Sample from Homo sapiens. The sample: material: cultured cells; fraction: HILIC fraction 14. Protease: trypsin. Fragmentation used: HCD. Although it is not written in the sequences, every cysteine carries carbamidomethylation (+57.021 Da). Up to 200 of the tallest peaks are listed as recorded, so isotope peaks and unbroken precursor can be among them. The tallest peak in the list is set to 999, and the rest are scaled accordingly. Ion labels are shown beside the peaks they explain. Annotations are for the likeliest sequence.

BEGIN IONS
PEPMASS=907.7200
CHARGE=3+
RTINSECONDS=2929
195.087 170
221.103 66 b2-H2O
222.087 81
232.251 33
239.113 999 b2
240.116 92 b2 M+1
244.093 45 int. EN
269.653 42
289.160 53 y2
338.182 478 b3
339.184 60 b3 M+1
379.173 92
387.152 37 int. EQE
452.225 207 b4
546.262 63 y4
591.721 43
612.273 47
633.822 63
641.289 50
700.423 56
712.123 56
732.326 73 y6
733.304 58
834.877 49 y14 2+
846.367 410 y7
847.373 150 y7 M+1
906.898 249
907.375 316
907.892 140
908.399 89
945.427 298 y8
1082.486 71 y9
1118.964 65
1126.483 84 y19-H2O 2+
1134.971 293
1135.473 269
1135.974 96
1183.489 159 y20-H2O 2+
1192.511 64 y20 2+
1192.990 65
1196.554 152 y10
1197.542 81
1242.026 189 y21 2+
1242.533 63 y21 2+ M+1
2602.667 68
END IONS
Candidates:
1. THVNPMDEEEN[+0.9840]EVNHVNGEQENR (moderate, 65%)
2. THVNPMDEEENEVN[+0.9840]HVNGEQENR (very weak, 15%)
3. THVN[+0.9840]PMDEEENEVNHVNGEQENR (very weak, 15%)
Protein's organism: Homo sapiens
Neutral mass: 2720.138 Da